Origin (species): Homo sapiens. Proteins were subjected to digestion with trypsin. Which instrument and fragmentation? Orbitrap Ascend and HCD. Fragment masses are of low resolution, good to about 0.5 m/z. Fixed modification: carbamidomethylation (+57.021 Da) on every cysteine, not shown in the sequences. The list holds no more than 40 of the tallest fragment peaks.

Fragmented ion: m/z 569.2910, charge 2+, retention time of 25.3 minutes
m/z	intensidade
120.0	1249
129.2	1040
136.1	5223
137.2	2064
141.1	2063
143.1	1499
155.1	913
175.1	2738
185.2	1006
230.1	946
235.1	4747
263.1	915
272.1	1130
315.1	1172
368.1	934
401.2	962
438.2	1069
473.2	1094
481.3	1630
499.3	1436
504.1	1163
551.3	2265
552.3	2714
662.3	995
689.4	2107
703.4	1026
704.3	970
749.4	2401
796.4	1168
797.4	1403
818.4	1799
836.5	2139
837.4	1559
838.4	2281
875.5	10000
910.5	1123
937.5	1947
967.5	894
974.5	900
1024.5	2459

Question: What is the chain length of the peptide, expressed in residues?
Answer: The peptide is 10 residues long.

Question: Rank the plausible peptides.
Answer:
1. LSTSSYSQVR[Label:13C(6)15N(4)] (prob. 99%)

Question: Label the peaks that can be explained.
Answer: imm(Y) 136.1, y1+ 185.2, y4-H2O+ 481.3, y4+ 499.3, y5+ 662.3, y6+ 749.4, y7-H2O+ 818.4, y7+ 836.5, y8+ 937.5, y9+ 1024.5

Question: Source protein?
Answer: Proteasome activator complex subunit 4 (PSME4, Q14997), residues 974 to 983.